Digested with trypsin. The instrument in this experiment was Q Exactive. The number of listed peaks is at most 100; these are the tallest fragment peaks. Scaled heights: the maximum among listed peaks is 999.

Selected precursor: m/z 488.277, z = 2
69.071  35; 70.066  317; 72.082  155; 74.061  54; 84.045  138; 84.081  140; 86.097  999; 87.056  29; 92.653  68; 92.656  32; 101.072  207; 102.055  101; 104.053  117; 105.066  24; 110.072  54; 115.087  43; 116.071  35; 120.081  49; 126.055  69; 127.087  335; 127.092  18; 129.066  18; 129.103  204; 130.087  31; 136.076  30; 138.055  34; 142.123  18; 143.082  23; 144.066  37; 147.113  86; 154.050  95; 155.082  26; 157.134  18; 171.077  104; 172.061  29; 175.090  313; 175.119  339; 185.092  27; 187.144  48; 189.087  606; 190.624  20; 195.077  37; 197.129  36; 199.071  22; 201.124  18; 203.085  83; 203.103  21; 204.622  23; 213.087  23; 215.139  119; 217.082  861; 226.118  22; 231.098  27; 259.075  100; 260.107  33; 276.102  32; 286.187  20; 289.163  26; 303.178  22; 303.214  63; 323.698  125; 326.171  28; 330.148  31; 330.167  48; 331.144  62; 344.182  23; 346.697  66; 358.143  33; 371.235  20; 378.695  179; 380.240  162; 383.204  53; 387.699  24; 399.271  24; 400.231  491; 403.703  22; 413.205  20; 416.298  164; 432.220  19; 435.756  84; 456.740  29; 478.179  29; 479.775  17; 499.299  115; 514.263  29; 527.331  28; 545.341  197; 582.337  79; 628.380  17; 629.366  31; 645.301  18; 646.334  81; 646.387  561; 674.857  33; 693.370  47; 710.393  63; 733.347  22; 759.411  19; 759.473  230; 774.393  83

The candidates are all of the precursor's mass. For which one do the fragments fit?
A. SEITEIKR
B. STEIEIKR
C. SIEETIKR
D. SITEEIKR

(A)
In terms of matched b and y ions, the counts are 10 for A, 5 for B, 7 for C and 5 for D.

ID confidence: very high, 99%
Assigned peaks: {"74.061": "T immonium", "84.045": "E-H2O immonium", "84.081": "K-NH3 immonium", "86.097": "L/I immonium", "102.055": "E immonium", "175.119": "y1", "187.144": "internal IT-CO", "189.087": "a2", "197.129": "internal IT-H2O", "199.071": "b2-H2O", "203.103": "internal TE-CO", "213.087": "internal TE-H2O", "215.139": "internal IT", "217.082": "b2", "231.098": "internal TE", "286.187": "y2-NH3", "303.214": "y2", "323.698": "y5++", "326.171": "internal EIT-H2O", "330.167": "b3", "344.182": "internal EIT", "371.235": "y6-H2O++", "380.240": "y6++", "399.271": "y3-NH3", "413.205": "b4-H2O", "416.298": "y3", "435.756": "y7-H2O++", "527.331": "y4-H2O", "545.341": "y4", "628.380": "y5-H2O", "629.366": "y5-NH3", "646.387": "y5", "759.473": "y6"}